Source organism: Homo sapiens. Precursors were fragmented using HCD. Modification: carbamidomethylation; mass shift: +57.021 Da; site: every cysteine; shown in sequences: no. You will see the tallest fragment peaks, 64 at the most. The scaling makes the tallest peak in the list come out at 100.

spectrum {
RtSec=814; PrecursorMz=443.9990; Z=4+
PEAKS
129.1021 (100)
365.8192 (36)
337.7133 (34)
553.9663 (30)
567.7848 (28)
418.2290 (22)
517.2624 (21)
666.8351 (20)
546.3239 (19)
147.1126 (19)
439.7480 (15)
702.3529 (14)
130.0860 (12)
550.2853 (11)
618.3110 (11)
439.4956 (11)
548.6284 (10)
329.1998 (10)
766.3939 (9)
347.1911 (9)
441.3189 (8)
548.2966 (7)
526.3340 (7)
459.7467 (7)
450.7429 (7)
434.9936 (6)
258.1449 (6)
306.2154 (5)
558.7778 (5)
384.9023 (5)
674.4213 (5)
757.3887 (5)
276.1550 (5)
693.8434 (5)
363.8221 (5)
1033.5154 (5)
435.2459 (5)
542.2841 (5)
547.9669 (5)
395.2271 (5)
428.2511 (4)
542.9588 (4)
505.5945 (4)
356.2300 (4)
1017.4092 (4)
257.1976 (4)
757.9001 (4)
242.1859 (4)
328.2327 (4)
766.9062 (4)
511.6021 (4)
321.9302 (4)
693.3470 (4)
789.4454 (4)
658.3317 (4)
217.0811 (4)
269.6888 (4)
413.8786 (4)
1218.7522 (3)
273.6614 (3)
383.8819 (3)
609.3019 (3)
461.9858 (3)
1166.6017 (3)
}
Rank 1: LKKAPTTDEDKKAAEK
Probability: 99%
Intensity explained: 77%
Cleavages seen: 15 of 15
Precursor neutral mass: 1771.967 Da
Order taken from the database: none
Marked peaks: 147.1126: y1; 276.1550: y2; 347.1911: y3; 418.2290: y4; 546.3239: y5; 273.6614: y5^2; 674.4213: y6; 337.7133: y6^2; 789.4454: y7; 395.2271: y7^2; 459.7467: y8^2; 1033.5154: y9; 517.2624: y9^2; 567.7848: y10^2; 618.3110: y11^2; 666.8351: y12^2; 702.3529: y13^2; 766.3939: y14^2; 553.9663: y15^3; 242.1859: b2; 441.3189: b4; 269.6888: b5^2; 428.2511: b8^2; 550.2853: b10^2; 542.9588: b15^3; 129.1021: y1-H2O; 130.0860: y1-NH3; 258.1449: y2-H2O; 329.1998: y6-NH3^2; 450.7429: y8-H2O^2; 558.7778: y10-H2O^2; 609.3019: y11-H2O^2; 693.3470: y13-H2O^2; 693.8434: y13-NH3^2; 757.3887: y14-H2O^2; 439.4956: precursor-H2O^4; 439.7480: precursor-NH3^4; 217.0811: internal TD; 257.1976: internal KK; 328.2327: internal KKA